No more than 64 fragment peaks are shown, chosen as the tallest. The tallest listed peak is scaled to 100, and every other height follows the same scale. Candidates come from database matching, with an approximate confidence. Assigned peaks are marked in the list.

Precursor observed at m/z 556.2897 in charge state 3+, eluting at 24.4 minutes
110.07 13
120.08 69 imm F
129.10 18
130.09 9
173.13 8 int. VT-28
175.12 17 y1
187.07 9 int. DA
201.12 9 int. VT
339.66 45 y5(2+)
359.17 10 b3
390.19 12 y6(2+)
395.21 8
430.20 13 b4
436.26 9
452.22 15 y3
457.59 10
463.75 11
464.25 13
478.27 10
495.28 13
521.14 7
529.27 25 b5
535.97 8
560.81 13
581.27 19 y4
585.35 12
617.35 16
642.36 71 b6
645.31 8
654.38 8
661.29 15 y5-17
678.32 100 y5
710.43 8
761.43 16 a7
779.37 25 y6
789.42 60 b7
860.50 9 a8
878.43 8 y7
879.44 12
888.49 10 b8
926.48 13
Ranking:
1) RSDAVLFVTPEYNR - 0.99
PTMs: none | Theoretical neutral mass: 1665.8475 Da | Cleavages seen: 10 of 13 | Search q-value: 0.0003 | Precursor neutral mass: 1665.847 Da

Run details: Metaproteomic analysis of biological traces recovered from historical garments to identify proteins from humans, microbes and other organisms. Thirteen textile samples were analysed. Conditions of this sample: material: biological traces on historical clothing; extract: SDS-PAGE single band, trypsin digest. Peptides were produced with trypsin as the protease. Analysis was carried out on Orbitrap Astral.